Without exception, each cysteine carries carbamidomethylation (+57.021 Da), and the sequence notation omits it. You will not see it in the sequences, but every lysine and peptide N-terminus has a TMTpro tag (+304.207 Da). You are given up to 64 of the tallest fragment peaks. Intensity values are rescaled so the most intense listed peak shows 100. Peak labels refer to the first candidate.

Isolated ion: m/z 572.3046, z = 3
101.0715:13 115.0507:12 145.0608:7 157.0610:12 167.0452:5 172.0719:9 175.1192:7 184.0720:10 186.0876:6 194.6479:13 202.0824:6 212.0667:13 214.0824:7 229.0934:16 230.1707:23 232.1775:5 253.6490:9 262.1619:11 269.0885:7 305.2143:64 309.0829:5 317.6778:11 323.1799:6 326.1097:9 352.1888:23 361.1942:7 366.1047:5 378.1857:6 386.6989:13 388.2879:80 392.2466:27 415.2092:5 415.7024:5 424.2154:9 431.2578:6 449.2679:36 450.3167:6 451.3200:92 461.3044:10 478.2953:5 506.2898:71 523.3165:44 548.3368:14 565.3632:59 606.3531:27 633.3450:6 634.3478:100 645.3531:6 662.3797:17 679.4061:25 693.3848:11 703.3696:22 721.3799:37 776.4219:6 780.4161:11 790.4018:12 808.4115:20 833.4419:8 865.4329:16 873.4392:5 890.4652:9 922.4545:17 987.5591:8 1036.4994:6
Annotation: 451.3200 y1, 565.3632 y2, 679.4061 y3, 392.2466 b1, 449.2679 b2, 506.2898 b3, 634.3478 b4, 721.3799 b5, 808.4115 b6, 865.4329 b7, 922.4545 b8, 1036.4994 b9, 548.3368 y2-17, 662.3797 y3-17, 776.4219 y4-17, 833.4419 y5-17, 890.4652 y6-17, 431.2578 b2-18, 703.3696 b5-18, 790.4018 b6-18, 478.2953 a3, 606.3531 a4, 693.3848 a5, 780.4161 a6, 115.0507 GG internal, 145.0608 SG internal, 172.0719 GN internal, 184.0720 SGG-18 internal, 186.0876 GQ internal, 202.0824 SGG internal, 229.0934 NN internal, 101.0715 imm. Q, 305.2143 cleaved tag
Leading candidate: SGGQSSGGNNNK (high, 99%)
Modified residues: only the fixed ones
Formula: C56[13C]14H117N19[15N]4O26
Monoisotopic mass: 1713.8891 Da
Explained intensity: 68%
Backbone bonds with an ion: 11 of 11
Precursor neutral mass: 1713.892 Da
Order not shown by the fragments: none

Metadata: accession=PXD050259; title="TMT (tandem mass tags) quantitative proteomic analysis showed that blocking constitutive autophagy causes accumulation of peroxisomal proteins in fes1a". Taxon: Arabidopsis thaliana. Sample details: material: seedlings; medium: MS solid medium. The digest was prepared with trypsin. MS/MS on Q Exactive HF, fragmentation by HCD.